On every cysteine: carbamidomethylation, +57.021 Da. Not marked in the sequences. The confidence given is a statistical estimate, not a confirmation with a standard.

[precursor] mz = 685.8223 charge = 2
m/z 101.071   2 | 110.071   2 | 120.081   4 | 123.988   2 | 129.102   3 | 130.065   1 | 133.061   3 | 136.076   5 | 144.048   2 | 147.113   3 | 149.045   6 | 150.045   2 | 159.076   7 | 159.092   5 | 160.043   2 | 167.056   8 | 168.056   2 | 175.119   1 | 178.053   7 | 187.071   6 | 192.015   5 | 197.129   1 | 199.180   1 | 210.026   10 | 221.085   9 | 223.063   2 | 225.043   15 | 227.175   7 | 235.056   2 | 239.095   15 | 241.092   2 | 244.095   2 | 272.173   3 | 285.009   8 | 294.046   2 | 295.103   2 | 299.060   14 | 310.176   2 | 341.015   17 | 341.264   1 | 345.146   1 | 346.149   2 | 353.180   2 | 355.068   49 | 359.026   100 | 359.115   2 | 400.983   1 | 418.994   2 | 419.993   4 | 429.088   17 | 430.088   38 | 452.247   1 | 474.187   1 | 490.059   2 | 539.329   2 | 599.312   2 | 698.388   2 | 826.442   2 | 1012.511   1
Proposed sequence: DAGDWQVFAAYK
How sure: 0.90
PTMs: none; Formula: C64H87N15O19; Calculated monoisotopic mass: 1369.6303 Da; Backbone bonds with an ion: 9 of 11; Neutral mass: 1369.630 Da; Stretches of unproven order: D1-A2
Identified fragments: 159.076 a2+, 187.071 b2+, 159.092 immonium W, 136.076 immonium Y, 120.081 immonium F, 147.113 y1+, 129.102 y1-H2O+, 101.071 immonium Q, 826.442 y7+, 698.388 y6+, 310.176 y2+, 599.312 y5+, 244.095 b3+, 359.115 b4+, 1012.511 y8+, 452.247 y4+

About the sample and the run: Enzyme used for proteolysis: trypsin. Measurements were performed with Orbitrap Fusion as the instrument. Note that fragments of known charge are reported as if singly charged.